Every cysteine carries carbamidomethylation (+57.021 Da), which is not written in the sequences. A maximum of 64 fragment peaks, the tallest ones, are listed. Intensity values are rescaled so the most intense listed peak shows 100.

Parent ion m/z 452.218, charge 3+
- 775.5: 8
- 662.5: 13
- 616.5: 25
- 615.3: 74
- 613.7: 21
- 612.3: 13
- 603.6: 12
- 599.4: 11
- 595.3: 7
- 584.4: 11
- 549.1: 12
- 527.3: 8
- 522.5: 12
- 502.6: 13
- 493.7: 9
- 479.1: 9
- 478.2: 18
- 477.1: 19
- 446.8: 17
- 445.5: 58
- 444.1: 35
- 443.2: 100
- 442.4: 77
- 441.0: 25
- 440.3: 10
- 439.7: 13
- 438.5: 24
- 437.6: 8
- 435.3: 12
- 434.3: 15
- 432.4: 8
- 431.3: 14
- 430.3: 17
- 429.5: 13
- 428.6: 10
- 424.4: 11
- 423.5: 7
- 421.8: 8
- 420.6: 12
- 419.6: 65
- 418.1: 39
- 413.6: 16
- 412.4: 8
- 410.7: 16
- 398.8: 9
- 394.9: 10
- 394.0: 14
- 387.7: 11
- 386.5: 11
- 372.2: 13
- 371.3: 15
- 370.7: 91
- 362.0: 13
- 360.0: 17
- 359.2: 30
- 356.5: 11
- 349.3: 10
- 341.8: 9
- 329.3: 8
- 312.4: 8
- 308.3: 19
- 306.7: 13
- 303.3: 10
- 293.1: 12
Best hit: FES(+79.97)PATGILSPR - 85%
Modified residues: phosphorylation on S3; Elemental formula: C57H92N15O21P; Intensity explained: 32%; Bond coverage: 3 of 11; Organism: Mus musculus; Neutral mass: 1353.632 Da
Peak labels: 308.3 b6-H3PO4(2+); 359.2 y3; 419.6 precursor-H3PO4(3+); 442.4 b8(2+); 443.2 b4-H3PO4; 612.3 b5; 615.3 b6-H3PO4; 616.5 b6-H3PO4 isotope

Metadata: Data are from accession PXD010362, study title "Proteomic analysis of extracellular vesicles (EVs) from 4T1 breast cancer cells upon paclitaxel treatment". The sample is from Mus musculus. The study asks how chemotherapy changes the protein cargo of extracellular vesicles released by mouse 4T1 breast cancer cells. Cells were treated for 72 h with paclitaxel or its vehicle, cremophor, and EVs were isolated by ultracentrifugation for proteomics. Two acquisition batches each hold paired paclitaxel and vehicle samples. EVs isolated from conditioned EV-depleted medium by sequential ultracentrifugation; 17 µg protein digested in solution, StageTip desalted; nano-RP LC (Ultimate 3000) coupled to LTQ Orbitrap Elite, LC-MS/MS. Sample details: strain: 4T1; material: extracellular vesicles; treatment: paclitaxel; time: 72 h; medium: EV-depleted medium with 5% FBS. Spectra were acquired on LTQ Orbitrap Elite. Fragment masses are of low resolution, good to about 0.5 m/z.